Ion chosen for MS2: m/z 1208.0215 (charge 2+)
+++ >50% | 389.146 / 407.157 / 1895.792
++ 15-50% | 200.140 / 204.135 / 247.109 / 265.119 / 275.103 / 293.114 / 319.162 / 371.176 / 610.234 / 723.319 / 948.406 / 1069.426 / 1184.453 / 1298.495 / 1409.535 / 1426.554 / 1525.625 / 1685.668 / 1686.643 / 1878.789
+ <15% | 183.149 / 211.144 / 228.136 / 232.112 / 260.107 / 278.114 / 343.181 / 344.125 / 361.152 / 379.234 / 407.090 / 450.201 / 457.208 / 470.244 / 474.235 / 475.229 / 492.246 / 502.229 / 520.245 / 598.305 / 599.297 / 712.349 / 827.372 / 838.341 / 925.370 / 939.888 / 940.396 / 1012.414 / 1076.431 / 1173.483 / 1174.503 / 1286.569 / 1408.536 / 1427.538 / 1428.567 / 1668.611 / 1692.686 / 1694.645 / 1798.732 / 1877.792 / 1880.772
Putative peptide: EYNIPLC(+57.02)VQNDGSSDIC(+57.02)MDGK
Chance of being right: 99%
Modifications: carbamidomethylation on C7 and carbamidomethylation on C17 | Calculated mass: 2414.0188 Da | Precursor error: +4.0 ppm | Cleavages seen: 18 of 20 | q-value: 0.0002 | Measured neutral mass: 2414.028 Da
Peak annotations:
* 204.135 = y2
* 319.162 = y3
* 450.201 = y4
* 610.234 = y5
* 723.319 = y6
* 838.341 = y7
* 925.370 = y8
* 1012.414 = y9
* 1069.426 = y10
* 1184.453 = y11
* 1298.495 = y12
* 1426.554 = y13
* 1525.625 = y14
* 1685.668 = y15
* 1798.732 = y16
* 1895.792 = y17
* 948.406 = y17++
* 293.114 = b2
* 407.157 = b3
* 520.245 = b4
* 1692.686 = b15
* 1408.536 = y13-H2O
* 1409.535 = y13-NH3
* 1668.611 = y15-NH3
* 1877.792 = y17-H2O
* 1878.789 = y17-NH3
* 939.888 = y17-NH3++
* 275.103 = b2-H2O
* 389.146 = b3-H2O
* 502.229 = b4-H2O
* 265.119 = a2
* 492.246 = a4
* 183.149 = int IP-CO
* 200.140 = int NI-CO
* 211.144 = int IP
* 228.136 = int NI
* 232.112 = int C(+57.02)V-CO
* 260.107 = int C(+57.02)V
* 278.114 = int YN
* 371.176 = int PLC(+57.02)
* 470.244 = int PLC(+57.02)V
* 598.305 = int PLC(+57.02)VQ
* 712.349 = int PLC(+57.02)VQN
* 940.396 = y17-NH3++ M+1

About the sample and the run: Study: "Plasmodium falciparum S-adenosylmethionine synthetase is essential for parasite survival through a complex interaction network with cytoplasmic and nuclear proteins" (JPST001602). Experimental condition: organism: Plasmodium falciparum; strain: NF54; extract: streptavidin pull-down of biotinylated proteins; method: nanoLC-MS/MS Orbitrap Exploris 480 DDA positive mode. Proteolytic enzyme: trypsin. Fragmentation | HCD.